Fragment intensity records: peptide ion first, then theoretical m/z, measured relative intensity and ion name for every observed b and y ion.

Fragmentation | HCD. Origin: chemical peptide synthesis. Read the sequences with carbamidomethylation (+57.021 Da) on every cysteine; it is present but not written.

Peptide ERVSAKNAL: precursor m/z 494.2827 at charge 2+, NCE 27
132.102	4	y1
203.139	13	y2
286.151	6	b2
317.182	10	y3
336.195	6	b6(2+)
393.217	36	b7(2+)
428.735	100	b8(2+)
429.761	25	y8(2+)
445.277	5	y4
516.314	1	y5
543.289	18	b5
603.346	2	y6
671.383	69	b6
702.414	4	y7
785.426	13	b7

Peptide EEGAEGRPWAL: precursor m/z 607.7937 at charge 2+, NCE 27
132.102	29	y1
203.139	31	y2
259.092	28	b2
316.114	8	b3
387.151	6	b4
389.218	2	y3
414.722	2	y7(2+)
450.240	2	y8(2+)
478.751	4	y9(2+)
486.271	25	y4
506.728	1	b9(2+)
516.194	3	b5
542.246	8	b10(2+)
543.272	4	y10(2+)
642.372	7	y5
699.394	100	y6
729.316	16	b7
826.369	3	b8
828.436	71	y7
899.473	13	y8
956.495	86	y9
1012.448	7	b9
1083.485	5	b10
1085.537	3	y10

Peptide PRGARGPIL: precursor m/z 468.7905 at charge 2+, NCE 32
132.102	20	y1
254.161	28	b2
269.664	22	b5(2+)
298.175	19	b6(2+)
342.239	6	y3
346.701	6	b7(2+)
382.220	8	b4
399.260	6	y4
403.243	31	b8(2+)
420.264	23	y8(2+)
538.321	3	b5
626.398	5	y6
683.420	100	y7

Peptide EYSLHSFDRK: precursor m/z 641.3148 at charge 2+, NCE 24
147.113	14	y1
303.214	61	y2
380.145	20	b3
395.204	24	y6(2+)
495.262	49	y8(2+)
565.309	14	y4
568.262	69	b9(2+)
576.793	49	y9(2+)
652.341	100	y5
789.400	80	y6
979.416	27	b8

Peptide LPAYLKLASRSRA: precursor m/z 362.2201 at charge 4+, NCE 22
380.725	3	y7(2+)
388.900	2	y10(3+)
412.579	8	y11(3+)
444.930	100	y12(3+)
501.314	5	y9(2+)
582.846	13	y10(2+)
618.365	10	y11(2+)

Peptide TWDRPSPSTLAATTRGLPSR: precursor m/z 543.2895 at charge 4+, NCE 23
175.119	2	y1
280.135	1	b4(2+)
288.134	14	b2
359.204	1	y3
372.177	4	b6(2+)
381.560	5	y11(3+)
420.704	2	b7(2+)
444.257	5	y8(2+)
464.220	8	b8(2+)
476.604	14	y14(3+)
479.775	20	y9(2+)
514.743	8	b9(2+)
515.294	56	y10(2+)
571.285	9	b10(2+)
571.836	21	y11(2+)
589.999	4	y17(3+)
606.804	4	b11(2+)
622.359	21	y12(2+)
628.341	100	y18(3+)
642.323	2	b12(2+)
665.875	8	y13(2+)
690.368	18	y19(3+)
743.370	13	b14(2+)
806.444	2	y16(2+)
927.432	2	b8
1028.480	4	b9

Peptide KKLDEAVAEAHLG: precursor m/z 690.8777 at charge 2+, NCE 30
189.123	6	y2
257.197	26	b2
326.182	47	y3
370.281	17	b3
397.219	25	y4
428.250	2	b8(2+)
485.308	15	b4
492.772	5	b9(2+)
526.262	12	y5
528.290	6	b10(2+)
596.820	100	b11(2+)
614.351	9	b5
626.830	32	y12(2+)
653.362	47	b12(2+)
685.388	9	b6
696.367	12	y7
767.405	14	y8
784.456	16	b7
855.493	10	b8
896.447	13	y9
984.536	18	b9
1011.474	20	y10
1055.573	63	b10
1124.558	32	y11
1192.632	5	b11
1252.653	5	y12

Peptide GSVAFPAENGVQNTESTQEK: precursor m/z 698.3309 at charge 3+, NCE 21
145.061	1	b2
147.113	2	y1
244.129	18	b3
276.155	3	y2
315.166	31	b4
462.235	33	b5
532.746	3	y9(2+)
559.287	2	b6
592.294	3	y5
721.336	4	y6
732.334	1	y13(2+)
759.367	2	b8
767.853	2	y14(2+)
816.379	100	y15(2+)
822.384	3	y7
889.913	36	y16(2+)
925.432	14	y17(2+)
936.427	4	y8
974.966	2	y18(2+)
1029.500	3	b11
1064.485	6	y9
1157.559	3	b12

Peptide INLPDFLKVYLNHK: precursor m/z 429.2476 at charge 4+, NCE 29
147.113	11	y1
228.134	56	b2
284.172	17	y2
337.685	4	y5(2+)
341.218	7	b3
387.219	4	y6(2+)
398.215	19	y3
451.266	12	y7(2+)
458.591	39	y11(3+)
507.808	9	y8(2+)
511.299	18	y4
553.298	1	b5
581.343	20	y9(2+)
602.342	5	b10(2+)
638.856	47	y10(2+)
674.362	48	y5
687.382	100	y11(2+)
773.430	41	y6
901.525	28	y7
1014.609	10	y8
1161.678	4	y9

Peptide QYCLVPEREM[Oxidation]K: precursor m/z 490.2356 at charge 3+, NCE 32
147.113	6	y1
290.150	2	y4(2+)
292.129	7	b2
294.148	7	y2
403.197	100	y6(2+)
452.160	4	b3
452.731	25	y7(2+)
509.273	6	y8(2+)
579.292	7	y4
589.289	12	y9(2+)
661.797	3	b10(2+)
670.820	1	y10(2+)
708.334	5	y5
805.387	72	y6
904.456	7	y7
1017.540	1	y8

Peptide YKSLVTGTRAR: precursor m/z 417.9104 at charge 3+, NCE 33
175.119	3	y1
292.166	3	b2
331.191	3	y6(2+)
380.725	8	y7(2+)
437.267	12	y8(2+)
480.783	100	y9(2+)
544.830	19	y10(2+)
560.326	2	y5
661.374	5	y6
760.442	2	y7